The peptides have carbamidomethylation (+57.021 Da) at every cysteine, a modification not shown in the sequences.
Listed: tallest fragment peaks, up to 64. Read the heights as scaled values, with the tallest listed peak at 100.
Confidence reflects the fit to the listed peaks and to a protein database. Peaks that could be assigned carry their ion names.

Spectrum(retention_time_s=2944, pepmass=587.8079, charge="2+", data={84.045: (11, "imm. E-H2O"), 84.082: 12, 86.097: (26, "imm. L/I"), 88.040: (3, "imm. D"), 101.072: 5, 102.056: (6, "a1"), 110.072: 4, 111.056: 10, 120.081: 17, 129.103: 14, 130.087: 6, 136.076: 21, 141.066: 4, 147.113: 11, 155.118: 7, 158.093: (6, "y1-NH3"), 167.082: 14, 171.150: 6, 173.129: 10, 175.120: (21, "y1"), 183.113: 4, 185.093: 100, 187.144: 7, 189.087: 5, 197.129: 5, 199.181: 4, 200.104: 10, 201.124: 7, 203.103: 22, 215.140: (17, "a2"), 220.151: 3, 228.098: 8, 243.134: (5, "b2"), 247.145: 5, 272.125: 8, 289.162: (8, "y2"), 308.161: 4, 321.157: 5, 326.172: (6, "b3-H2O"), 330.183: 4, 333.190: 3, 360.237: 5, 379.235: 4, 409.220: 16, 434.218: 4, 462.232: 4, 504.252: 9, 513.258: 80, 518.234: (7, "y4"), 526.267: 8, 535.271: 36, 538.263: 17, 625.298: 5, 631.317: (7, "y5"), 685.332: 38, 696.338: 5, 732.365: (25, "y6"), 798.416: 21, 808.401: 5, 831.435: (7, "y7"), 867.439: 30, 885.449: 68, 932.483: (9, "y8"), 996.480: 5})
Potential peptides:
1. ELTVTLNDNR (prob. 0.95)
Modifications: none; Elemental formula: C48H83N15O19; Precursor error: +1.9 ppm; Explained intensity: 19%; Cleavages seen: 7 of 9; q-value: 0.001; Taxon: Segatella baroniae; Termini: one end was not made by the enzyme; Order not fixed by the main ion series: E1-L2, N7-D8

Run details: Origin (species): Segatella baroniae B14. Sample conditions: strain: B14; material: cells; medium: M2-B. Proteolysis was carried out with trypsin. Fragmentation was carried out by HCD, with Q Exactive HF as the instrument.